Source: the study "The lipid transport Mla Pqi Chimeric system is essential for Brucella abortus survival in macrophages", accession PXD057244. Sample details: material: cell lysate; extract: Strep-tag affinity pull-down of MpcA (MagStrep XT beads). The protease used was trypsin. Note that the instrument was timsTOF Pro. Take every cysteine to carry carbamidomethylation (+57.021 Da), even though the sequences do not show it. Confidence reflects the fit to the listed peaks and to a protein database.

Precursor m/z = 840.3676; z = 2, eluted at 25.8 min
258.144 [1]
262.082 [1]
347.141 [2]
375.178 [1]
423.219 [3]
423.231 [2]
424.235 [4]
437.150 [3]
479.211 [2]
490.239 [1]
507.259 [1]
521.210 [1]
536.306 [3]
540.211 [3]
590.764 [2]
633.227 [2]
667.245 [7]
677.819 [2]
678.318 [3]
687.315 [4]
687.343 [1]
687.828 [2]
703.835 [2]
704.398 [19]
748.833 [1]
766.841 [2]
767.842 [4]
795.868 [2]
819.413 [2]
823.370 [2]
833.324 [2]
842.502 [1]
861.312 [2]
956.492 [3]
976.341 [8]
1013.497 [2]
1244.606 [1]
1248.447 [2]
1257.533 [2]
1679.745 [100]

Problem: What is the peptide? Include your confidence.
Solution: {"FCEETGHDPALFEK": "highly likely, 90%"}

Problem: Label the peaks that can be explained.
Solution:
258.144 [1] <y2-H2O>
262.082 [1] <?>
347.141 [2] <?>
375.178 [1] <?>
423.219 [3] <y3>
423.231 [2] <?>
424.235 [4] <?>
437.150 [3] <b3>
479.211 [2] <?>
490.239 [1] <?>
507.259 [1] <y9 2+>
521.210 [1] <?>
536.306 [3] <y4>
540.211 [3] <?>
590.764 [2] <?>
633.227 [2] <?>
667.245 [7] <b5>
677.819 [2] <y12-H2O 2+>
678.318 [3] <y12-NH3 2+>
687.315 [4] <?>
687.343 [1] <?>
687.828 [2] <?>
703.835 [2] <?>
704.398 [19] <y6>
748.833 [1] <?>
766.841 [2] <y13 2+>
767.842 [4] <?>
795.868 [2] <?>
819.413 [2] <y7>
823.370 [2] <?>
833.324 [2] <a7>
842.502 [1] <?>
861.312 [2] <b7>
956.492 [3] <y8>
976.341 [8] <b8>
1013.497 [2] <y9>
1244.606 [1] <?>
1248.447 [2] <?>
1257.533 [2] <b11>
1679.745 [100] <precursor>